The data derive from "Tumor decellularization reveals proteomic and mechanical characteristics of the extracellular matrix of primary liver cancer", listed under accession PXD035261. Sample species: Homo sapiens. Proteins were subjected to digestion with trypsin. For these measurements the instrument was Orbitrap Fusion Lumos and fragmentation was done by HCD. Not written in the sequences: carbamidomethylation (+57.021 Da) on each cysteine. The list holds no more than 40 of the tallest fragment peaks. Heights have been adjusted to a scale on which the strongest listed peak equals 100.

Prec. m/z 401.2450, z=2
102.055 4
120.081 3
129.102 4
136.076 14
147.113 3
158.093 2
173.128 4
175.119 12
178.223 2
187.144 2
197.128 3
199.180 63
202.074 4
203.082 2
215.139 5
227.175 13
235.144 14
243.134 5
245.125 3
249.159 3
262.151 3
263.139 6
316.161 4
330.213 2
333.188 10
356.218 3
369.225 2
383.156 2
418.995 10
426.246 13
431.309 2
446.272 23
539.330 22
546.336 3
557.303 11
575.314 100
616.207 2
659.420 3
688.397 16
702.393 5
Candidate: LIEIASR (80%); or LLELASR (20%)
Measured neutral mass: 800.475 Da
Ions assigned for the first candidate:
mz,ion
102.06,imm. E
158.09,y1-NH3
175.12,y1
199.18,a2
215.14,internal IE-CO
227.18,b2
243.13,internal IE
245.13,y2-NH3
262.15,y2
316.16,y3-NH3
333.19,y3
356.22,b3
446.27,y4
557.30,y5-H2O
575.31,y5
688.40,y6